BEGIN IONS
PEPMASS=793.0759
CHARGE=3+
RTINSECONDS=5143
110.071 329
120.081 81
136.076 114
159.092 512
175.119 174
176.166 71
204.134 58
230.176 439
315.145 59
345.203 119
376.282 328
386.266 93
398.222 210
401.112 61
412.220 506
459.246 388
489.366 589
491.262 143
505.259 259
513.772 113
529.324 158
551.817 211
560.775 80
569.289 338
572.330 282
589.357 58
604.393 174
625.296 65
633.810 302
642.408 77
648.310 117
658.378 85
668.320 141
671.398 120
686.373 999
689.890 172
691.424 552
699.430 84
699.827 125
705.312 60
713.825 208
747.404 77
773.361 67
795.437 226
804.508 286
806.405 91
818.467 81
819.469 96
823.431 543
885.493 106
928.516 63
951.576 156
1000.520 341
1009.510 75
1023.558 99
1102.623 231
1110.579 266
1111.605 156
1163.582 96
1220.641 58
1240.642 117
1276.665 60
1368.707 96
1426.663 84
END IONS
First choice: [+229.1629]-NDINHWQEC[+57.0215]FISDLK[+229.1629] - 0.99
Elemental formula: C100[13C]8H163N25[15N]2O31S; Monoisotopic mass: 2376.1938 Da; Error: +5.1 ppm; Explained intensity: 64%; Bond coverage: 13 of 14; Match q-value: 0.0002; Taxon: Escherichia coli; Order taken from the database: N1-D2
Ion assignments:
110.07  immonium H
120.08  immonium F
159.09  immonium W
315.15  internal WQ
376.28  y1
412.22  b5^2+
459.25  b2
489.37  y2
505.26  b6^2+
560.78  b7-NH3^2+
569.29  b7^2+
572.33  b3
604.39  y3
625.30  b8-NH3^2+
633.81  b8^2+
658.38  a4
686.37  b4
691.42  y4
705.31  b9-NH3^2+
713.83  b9^2+
795.44  a5
804.51  y5
806.41  b5-NH3
823.43  b5
951.58  y6
1009.51  b6
1111.61  y7
1240.64  y8
1368.71  y9
1426.66  b9

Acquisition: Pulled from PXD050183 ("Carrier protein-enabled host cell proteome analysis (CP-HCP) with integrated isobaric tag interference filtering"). Material from Escherichia coli was analysed. Sample details: strain: DH5-alpha; material: cell lysate digest; medium: LB broth. Enzymatic digestion was performed using trypsin. Fragment spectra were generated by HCD and measured on Orbitrap Fusion.